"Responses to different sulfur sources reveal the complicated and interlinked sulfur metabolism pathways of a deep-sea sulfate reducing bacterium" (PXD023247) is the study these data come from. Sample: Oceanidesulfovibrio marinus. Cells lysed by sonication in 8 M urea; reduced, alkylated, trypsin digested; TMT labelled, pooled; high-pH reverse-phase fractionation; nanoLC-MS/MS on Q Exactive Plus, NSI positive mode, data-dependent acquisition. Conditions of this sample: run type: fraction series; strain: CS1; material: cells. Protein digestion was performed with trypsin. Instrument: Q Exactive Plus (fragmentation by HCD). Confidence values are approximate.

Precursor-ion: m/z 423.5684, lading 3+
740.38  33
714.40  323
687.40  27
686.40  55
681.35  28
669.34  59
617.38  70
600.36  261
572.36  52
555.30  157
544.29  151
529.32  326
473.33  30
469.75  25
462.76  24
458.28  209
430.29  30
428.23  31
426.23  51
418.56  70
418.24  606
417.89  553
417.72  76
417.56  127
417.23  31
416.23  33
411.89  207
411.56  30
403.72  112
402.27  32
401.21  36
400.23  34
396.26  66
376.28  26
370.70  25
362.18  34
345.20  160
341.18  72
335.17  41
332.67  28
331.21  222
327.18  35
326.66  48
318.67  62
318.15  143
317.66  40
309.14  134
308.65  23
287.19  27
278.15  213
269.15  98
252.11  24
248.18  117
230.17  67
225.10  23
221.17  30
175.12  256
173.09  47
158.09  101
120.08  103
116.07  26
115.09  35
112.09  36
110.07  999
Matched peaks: immonium H = 110.07, immonium R-NH3 = 112.09, y(1)-NH3 = 158.09, y(1) = 175.12, internal HS = 225.10, whole tag = 230.17, internal NH = 252.11, y(5)-H2O++ = 269.15, y(5)++ = 278.15, y(6)-NH3++ = 326.66, y(3) = 331.21, y(6)++ = 335.17, b(1) = 345.20, y(7)-NH3++ = 362.18, y(7)++ = 370.70, y(4)-H2O = 400.23, y(4)-NH3 = 401.21, b(6)-H2O++ = 417.23, precursor-H2O+++ = 417.56, b(6)-NH3++ = 417.72, precursor-NH3+++ = 417.89, y(4) = 418.24, b(6)++ = 426.23, a(2) = 430.29, b(2) = 458.28, y(9)++ = 462.76, b(7)++ = 469.75, b(3) = 529.32, y(5) = 555.30, a(4) = 572.36, b(4) = 600.36, y(6) = 669.34, a(5) = 686.40, b(5) = 714.40, y(7) = 740.38
Match: [TMT6plex]-DLAANHSGVR
Probability: 0.99
Calculated mass: 1267.6836 Da
Precursor mass error: -0.2 ppm
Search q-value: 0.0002
Protein match: HAMP domain-containing protein (DQK91_03155, A0A6P1ZKQ8)
Position in protein: 332-341
Measured neutral mass: 1267.683 Da
Order not fixed by the main ion series: G8-V9